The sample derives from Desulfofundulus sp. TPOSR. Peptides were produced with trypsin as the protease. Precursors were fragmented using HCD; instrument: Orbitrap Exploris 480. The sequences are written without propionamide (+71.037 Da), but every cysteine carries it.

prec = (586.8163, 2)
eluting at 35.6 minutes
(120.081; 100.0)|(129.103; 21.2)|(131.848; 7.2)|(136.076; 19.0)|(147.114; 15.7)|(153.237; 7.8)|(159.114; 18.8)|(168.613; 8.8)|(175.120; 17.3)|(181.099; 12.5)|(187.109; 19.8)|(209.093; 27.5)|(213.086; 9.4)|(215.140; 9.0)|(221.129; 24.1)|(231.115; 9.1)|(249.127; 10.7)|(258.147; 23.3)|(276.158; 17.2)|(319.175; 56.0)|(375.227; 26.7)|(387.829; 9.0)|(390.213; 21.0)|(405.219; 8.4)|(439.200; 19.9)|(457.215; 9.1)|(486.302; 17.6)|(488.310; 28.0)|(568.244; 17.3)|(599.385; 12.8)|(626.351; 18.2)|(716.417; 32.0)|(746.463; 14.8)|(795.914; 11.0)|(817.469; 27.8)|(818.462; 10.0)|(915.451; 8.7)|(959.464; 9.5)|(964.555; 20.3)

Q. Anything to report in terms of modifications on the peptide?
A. Yes, it bears cyclisation to pyroglutamate on the N-terminus.

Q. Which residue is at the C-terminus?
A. K, that is, lysine.

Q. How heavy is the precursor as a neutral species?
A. 1171.618 Da, obtained as 2 × (m/z − 1.00728).

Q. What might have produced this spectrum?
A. [-17.0265]-QPFTEVIVEK, probability 99%

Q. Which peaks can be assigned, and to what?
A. 147.114 (y1), 276.158 (y2), 375.227 (y3), 488.310 (y4), 716.417 (y6), 817.469 (y7), 209.093 (b2), 457.215 (b4), 129.103 (y1-H2O), 258.147 (y2-H2O), 439.200 (b4-H2O), 568.244 (b5-H2O), 181.099 (a2), 221.129 (FT-CO internal), 231.115 (FT-H2O internal), 249.127 (FT internal), 120.081 (immonium F)